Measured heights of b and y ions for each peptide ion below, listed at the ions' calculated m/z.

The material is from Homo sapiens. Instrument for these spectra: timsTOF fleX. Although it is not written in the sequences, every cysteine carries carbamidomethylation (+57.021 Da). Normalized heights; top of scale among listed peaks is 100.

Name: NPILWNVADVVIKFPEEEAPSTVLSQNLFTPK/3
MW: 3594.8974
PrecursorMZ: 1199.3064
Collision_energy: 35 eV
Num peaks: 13
244.166 100 y(2)+
345.213 87 y(3)+
624.353 32 y(11)++
719.409 75 y(6)+
751.914 98 y(14)++
934.499 64 y(8)+
1083.068 40 b(19)++
1221.663 36 b(11)+
1331.710 67 b(24)++
1334.731 39 y(12)+
1431.784 32 y(13)+
1462.842 30 b(13)+
1552.819 49 b(28)++

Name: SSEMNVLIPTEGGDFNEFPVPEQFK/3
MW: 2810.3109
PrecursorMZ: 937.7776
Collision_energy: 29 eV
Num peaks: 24
422.240 7 y(3)+
422.732 11 y(7)++
496.266 16 y(8)++
549.197 20 b(5)+
560.787 14 y(9)++
617.809 19 y(10)++
648.266 10 b(6)+
648.335 14 y(5)+
691.343 17 y(11)++
761.350 9 b(7)+
805.878 11 y(14)++
844.456 17 y(7)+
874.434 29 b(8)+
920.923 4 y(16)++
969.449 100 y(17)++
971.487 17 b(9)+
991.525 12 y(8)+
1025.991 23 y(18)++
1082.533 9 y(19)++
1120.567 14 y(9)+
1132.068 10 y(20)++
1189.089 10 y(21)++
1201.577 11 b(11)+
1430.647 2 b(14)+

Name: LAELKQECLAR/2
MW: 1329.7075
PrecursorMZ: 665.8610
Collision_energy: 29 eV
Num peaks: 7
314.171 70 b(3)+
359.240 100 y(3)+
555.350 57 b(5)+
648.313 33 y(5)+
776.372 87 y(6)+
904.467 47 y(7)+
1156.603 34 b(10)+

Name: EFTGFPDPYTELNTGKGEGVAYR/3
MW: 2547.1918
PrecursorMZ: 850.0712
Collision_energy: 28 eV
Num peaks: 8
435.187 29 b(4)+
582.256 33 b(5)+
697.357 33 y(13)++
751.373 41 y(7)+
877.939 45 y(16)++
983.979 100 y(18)++
1057.513 21 y(19)++
1136.548 41 y(21)++

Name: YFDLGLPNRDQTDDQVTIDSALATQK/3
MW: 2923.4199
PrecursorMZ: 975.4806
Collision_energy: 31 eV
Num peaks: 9
376.219 80 y(3)+
524.288 100 y(10)++
631.377 43 y(6)+
709.356 63 b(6)+
718.409 84 y(7)+
889.903 24 b(15)++
989.961 21 b(17)++
1002.995 70 y(18)++
1147.532 70 b(20)++

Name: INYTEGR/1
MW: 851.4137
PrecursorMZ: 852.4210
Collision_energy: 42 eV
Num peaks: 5
232.140 100 y(2)+
361.183 51 y(3)+
462.231 44 y(4)+
492.245 22 b(4)+
739.337 47 y(6)+

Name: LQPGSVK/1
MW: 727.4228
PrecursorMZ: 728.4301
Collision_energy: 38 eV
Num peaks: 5
390.235 33 y(4)+
483.256 49 b(5)+
487.287 100 y(5)+
582.325 19 b(6)+
615.346 37 y(6)+

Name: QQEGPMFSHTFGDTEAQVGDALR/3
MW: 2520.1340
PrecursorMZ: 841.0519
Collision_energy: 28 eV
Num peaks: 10
531.289 54 y(5)+
616.299 100 y(12)++
630.357 43 y(6)+
758.416 63 y(7)+
818.350 71 b(7)+
829.453 46 y(8)+
852.403 86 y(16)++
1059.543 44 y(10)+
1068.494 33 y(20)++
1133.016 51 y(21)++

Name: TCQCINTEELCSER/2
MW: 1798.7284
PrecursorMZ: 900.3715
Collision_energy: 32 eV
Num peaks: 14
550.175 52 b(4)+
551.224 58 y(4)+
663.259 57 b(5)+
664.308 100 y(5)+
777.302 24 b(6)+
922.393 8 y(7)+
1023.441 8 y(8)+
1137.484 45 y(9)+
1249.519 21 b(10)+
1250.568 56 y(10)+
1409.549 23 b(11)+
1410.599 37 y(11)+
1538.657 57 y(12)+
1625.624 11 b(13)+

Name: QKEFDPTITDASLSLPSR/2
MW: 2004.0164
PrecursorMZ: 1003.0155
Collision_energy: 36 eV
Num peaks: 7
359.204 100 y(3)+
648.299 30 b(5)+
672.404 58 y(6)+
759.436 57 y(7)+
830.473 62 y(8)+
1159.632 53 y(11)+
1357.732 46 y(13)+

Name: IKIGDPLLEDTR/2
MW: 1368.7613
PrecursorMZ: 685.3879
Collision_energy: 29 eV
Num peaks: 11
276.167 43 y(2)+
520.236 35 y(4)+
527.319 86 b(5)+
843.457 32 y(7)+
850.540 27 b(8)+
958.484 10 y(8)+
979.582 20 b(9)+
1015.505 100 y(9)+
1094.609 30 b(10)+
1128.589 45 y(10)+
1256.684 24 y(11)+

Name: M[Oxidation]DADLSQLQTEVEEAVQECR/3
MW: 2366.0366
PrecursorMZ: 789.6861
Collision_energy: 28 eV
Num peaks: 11
449.134 48 b(4)+
562.218 79 b(5)+
592.251 74 y(4)+
675.304 96 y(11)++
691.319 79 y(5)+
739.333 80 y(12)++
762.356 100 y(6)+
890.392 61 b(8)+
891.399 37 y(7)+
1017.476 85 y(17)++
1020.441 24 y(8)+

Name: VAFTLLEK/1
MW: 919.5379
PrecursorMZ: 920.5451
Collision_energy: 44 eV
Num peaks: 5
389.239 72 y(3)+
532.313 58 b(5)+
603.371 100 y(5)+
645.397 58 b(6)+
774.440 57 b(7)+